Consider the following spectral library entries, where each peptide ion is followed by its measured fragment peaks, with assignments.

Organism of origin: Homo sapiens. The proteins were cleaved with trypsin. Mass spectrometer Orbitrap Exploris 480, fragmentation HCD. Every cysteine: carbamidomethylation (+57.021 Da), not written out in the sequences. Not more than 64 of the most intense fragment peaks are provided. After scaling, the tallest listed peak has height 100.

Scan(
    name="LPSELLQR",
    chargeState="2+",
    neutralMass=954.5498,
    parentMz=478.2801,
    peakList={
    110.070: 3,
    120.080: 52,
    120.090: 4,
    129.065: 22,
    129.102: 4,
    136.076: 8,
    147.076: 8,
    157.097: 6,
    158.092: (3, "y1-NH3"),
    173.092: 7,
    173.127: 15,
    175.118: (12, "y1"),
    180.100: 3,
    183.148: (14, "a2"),
    185.091: 9,
    187.143: 6,
    201.124: 4,
    211.144: (9, "b2"),
    212.102: 11,
    219.147: 7,
    223.070: 5,
    227.678: 5,
    240.097: 23,
    241.079: 4,
    247.142: 5,
    258.106: 8,
    288.132: 3,
    296.124: 4,
    303.176: (3, "y2"),
    320.157: 4,
    322.185: 29,
    342.142: 4,
    359.172: 4,
    387.165: 8,
    404.210: 3,
    404.712: 4,
    412.732: (4, "y7-H2O²⁺"),
    416.193: 4,
    416.261: (7, "y3"),
    421.738: (100, "y7²⁺"),
    427.216: (4, "b4"),
    432.222: 3,
    433.220: 4,
    442.213: 3,
    451.227: 39,
    460.220: 7,
    501.233: 3,
    529.343: (17, "y4"),
    550.295: 28,
    559.229: 5,
    605.303: 3,
    635.315: 5,
    658.385: (16, "y5"),
    694.349: 3,
    697.363: 63,
    745.248: 3,
    745.416: (73, "y6"),
    745.575: 4,
    752.384: 7,
    753.383: 11,
    754.385: 16,
    808.396: 5,
    842.466: (38, "y7"),
    888.383: 7
}
)
Probability: 99%

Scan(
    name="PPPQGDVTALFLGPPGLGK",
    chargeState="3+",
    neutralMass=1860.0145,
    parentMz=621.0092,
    peakList={
    110.071: 10,
    120.080: (96, "immonium F"),
    127.086: 6,
    133.043: 6,
    136.075: 14,
    147.112: (8, "y1"),
    159.091: 13,
    175.118: 32,
    227.683: 10,
    233.163: (18, "int LF-CO"),
    261.158: (10, "int LF"),
    275.122: 7,
    284.138: 14,
    288.200: 9,
    321.154: 7,
    324.142: 8,
    325.033: 8,
    325.145: 9,
    387.691: 14,
    422.234: 6,
    423.211: 17,
    432.217: 7,
    447.203: 8,
    456.131: 7,
    471.291: (16, "y5"),
    489.261: 8,
    506.589: 11,
    507.233: 7,
    531.281: 9,
    532.275: 9,
    568.343: (50, "y6"),
    592.272: (11, "b6"),
    600.787: 7,
    603.310: 10,
    604.285: 47,
    607.356: 8,
    609.292: 19,
    614.595: 10,
    625.363: (100, "y7"),
    626.377: (22, "y13-H2O²⁺"),
    691.340: (10, "b7"),
    693.325: 7,
    693.820: 17,
    694.337: 27,
    695.349: 15,
    701.838: 8,
    702.838: 27,
    710.429: 7,
    711.420: 11,
    738.444: (35, "y8"),
    774.371: (13, "b8-H2O"),
    775.397: 7,
    792.381: (13, "b8"),
    841.427: 7,
    842.428: 13,
    854.520: 9,
    863.422: (59, "b9"),
    885.519: (23, "y9"),
    942.454: 7,
    943.472: 14,
    976.501: (51, "b10"),
    1080.527: 19,
    1123.580: (29, "b11"),
    1410.383: 6
}
)
Probability: 99%

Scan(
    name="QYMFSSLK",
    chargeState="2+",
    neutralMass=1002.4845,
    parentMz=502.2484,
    peakList={
    110.071: 20,
    120.080: (25, "immonium F"),
    127.050: 6,
    129.102: (25, "y1-H2O"),
    130.086: (11, "y1-NH3"),
    136.075: (57, "immonium Y"),
    147.112: (38, "y1"),
    169.133: 20,
    173.055: 9,
    175.118: 24,
    197.127: 12,
    198.088: 11,
    226.082: 16,
    227.682: 8,
    233.128: 8,
    246.123: 20,
    247.106: 39,
    260.196: (9, "y2"),
    264.132: (19, "a2"),
    274.118: (11, "b2-H2O"),
    274.187: 6,
    288.202: 11,
    301.129: 9,
    341.091: 6,
    347.228: (9, "y3"),
    373.208: 16,
    379.699: 6,
    380.121: 7,
    398.129: 24,
    406.143: (15, "b3-NH3"),
    434.258: (42, "y4"),
    435.268: 25,
    444.238: 13,
    484.232: 7,
    488.313: 8,
    492.746: 18,
    493.243: (100, "prec-H2O²⁺"),
    497.198: 9,
    506.306: 69,
    509.751: 6,
    510.267: 6,
    543.257: 9,
    544.261: 11,
    572.283: 7,
    581.327: (73, "y5"),
    602.351: 6,
    605.371: 29,
    606.390: 7,
    621.339: 8,
    643.341: 10,
    644.328: 7,
    660.382: 12,
    708.280: 11,
    712.367: (61, "y6"),
    720.401: 10,
    726.291: (12, "b6-H2O"),
    730.417: 7,
    759.410: 11,
    772.360: 7,
    777.423: 18,
    824.408: 8,
    830.444: 7,
    875.429: (11, "y7"),
    980.479: 11
}
)
Probability: 99%